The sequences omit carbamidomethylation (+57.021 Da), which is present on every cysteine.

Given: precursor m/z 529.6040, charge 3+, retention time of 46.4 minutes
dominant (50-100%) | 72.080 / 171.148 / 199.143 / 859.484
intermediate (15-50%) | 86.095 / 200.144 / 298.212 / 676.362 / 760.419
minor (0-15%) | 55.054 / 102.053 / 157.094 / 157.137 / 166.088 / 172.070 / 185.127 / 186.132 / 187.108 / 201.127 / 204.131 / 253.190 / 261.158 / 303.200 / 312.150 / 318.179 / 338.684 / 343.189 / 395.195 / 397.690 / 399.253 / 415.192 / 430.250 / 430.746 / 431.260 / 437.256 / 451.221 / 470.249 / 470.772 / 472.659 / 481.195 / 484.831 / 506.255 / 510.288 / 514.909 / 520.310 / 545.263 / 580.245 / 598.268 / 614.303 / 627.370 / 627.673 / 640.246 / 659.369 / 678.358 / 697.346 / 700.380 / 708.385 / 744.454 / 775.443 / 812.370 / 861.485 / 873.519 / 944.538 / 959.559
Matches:
* GNPTVEVDVGLSNGTK [fairly confident]
Modifications: none
Chemical formula: C66H111N19O26
Explained intensity: 24%
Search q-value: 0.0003
Observed mass: 1585.790 Da
Order taken from the database: G1-N2, P3-V7, G10-L11, S12-K16
Explained peaks: 72.080 = Imm-V | 86.095 = Imm-L/I | 172.070 = b2 | 338.684 = y7++ | 451.221 = b5-H2O | 506.255 = y5 | 676.362 = y7 | 697.346 = b7 | 708.385 = y14++ | 775.443 = y8 | 812.370 = b8
Likely interfering peptide: VVVTEVLGGGK/2 at m/z 529.32, with 199.143 = b2 | 298.212 = b3 | 431.260 = y5 | 627.370 = b6 | 659.369 = y7 | 760.419 = y8 | 859.484 = y9

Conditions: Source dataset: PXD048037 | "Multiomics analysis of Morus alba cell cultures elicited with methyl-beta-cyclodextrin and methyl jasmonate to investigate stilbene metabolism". The sample was prepared from Morus alba. Experimental condition: material: suspension culture cells; extract: total protein, phenol extraction, tryptic digest; treatment: control (unelicited); time: 72 h. The enzyme used for digestion was trypsin. Fragment spectra were generated by CID and measured on 6550 iFunnel Q-TOF LC/MS.